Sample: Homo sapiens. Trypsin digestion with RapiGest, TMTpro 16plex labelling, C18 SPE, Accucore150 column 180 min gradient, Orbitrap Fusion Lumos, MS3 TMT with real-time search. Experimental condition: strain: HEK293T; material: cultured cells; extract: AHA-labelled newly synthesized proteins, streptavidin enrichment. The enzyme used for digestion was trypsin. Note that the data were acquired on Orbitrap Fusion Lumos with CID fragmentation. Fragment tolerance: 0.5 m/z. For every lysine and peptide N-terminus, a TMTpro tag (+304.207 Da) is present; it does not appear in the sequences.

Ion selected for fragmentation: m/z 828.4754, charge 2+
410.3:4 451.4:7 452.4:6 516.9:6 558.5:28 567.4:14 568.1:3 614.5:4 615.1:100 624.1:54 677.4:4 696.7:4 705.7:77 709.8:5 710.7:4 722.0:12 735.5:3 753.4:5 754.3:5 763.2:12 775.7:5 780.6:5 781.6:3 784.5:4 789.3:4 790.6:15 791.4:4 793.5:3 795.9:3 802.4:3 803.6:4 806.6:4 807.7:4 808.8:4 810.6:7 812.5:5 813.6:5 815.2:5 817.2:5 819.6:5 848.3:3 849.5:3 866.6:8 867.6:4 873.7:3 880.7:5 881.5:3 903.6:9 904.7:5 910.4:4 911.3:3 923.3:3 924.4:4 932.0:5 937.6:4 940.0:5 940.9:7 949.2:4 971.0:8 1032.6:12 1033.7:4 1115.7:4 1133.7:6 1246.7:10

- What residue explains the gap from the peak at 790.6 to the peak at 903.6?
  Taking the difference yields 113.0, in agreement with leucine or isoleucine (L/I), residue mass 113.1.

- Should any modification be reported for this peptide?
  None.

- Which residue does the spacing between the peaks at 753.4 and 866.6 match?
  A difference of 113.2 is observed; it matches leucine or isoleucine (L/I), residue mass 113.1.

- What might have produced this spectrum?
  #1 SIATILETLYDL - 99%

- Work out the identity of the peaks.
  b_3-H2O at 558.5, b_5 at 790.6, b_7 at 1032.6, b_9 or y_11-H2O at 1246.7, b_6 at 903.6, y_7 at 866.6, parent-H2O 2+ at 819.6, b_6 isotope at 904.7, y_6 at 753.4, b_5 isotope at 791.4, b_4 at 677.4, b_7 isotope at 1033.7, y_7 isotope at 867.6, y_3 at 410.3, b_8-H2O at 1115.7